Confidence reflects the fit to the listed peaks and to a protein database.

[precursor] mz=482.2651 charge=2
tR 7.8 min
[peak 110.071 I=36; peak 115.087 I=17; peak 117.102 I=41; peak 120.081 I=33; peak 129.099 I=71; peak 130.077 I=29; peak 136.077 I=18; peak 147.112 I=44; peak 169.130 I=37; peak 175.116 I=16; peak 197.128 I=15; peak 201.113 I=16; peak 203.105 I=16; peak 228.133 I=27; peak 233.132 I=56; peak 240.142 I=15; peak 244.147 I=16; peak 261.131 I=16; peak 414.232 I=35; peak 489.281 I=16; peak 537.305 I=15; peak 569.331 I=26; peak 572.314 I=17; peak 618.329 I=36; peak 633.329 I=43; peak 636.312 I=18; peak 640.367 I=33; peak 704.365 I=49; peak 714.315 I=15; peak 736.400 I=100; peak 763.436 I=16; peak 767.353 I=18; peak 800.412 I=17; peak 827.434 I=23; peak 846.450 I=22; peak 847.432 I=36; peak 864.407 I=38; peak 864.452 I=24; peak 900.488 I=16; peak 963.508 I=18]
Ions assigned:
* 136.077 = imm. Y
* 147.112 = y1
* 228.133 = b2
* 537.305 = y4
* 736.400 = y6
* 847.432 = y7-NH3
* 864.452 = y7
Best candidate: VQAQNYLK, probability 95%
Mass error: -3.0 ppm
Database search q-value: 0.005
Observed mass: 962.516 Da
Residues whose order the peaks leave open: A3-Q4, N5-L7

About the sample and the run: Proteins were digested with trypsin.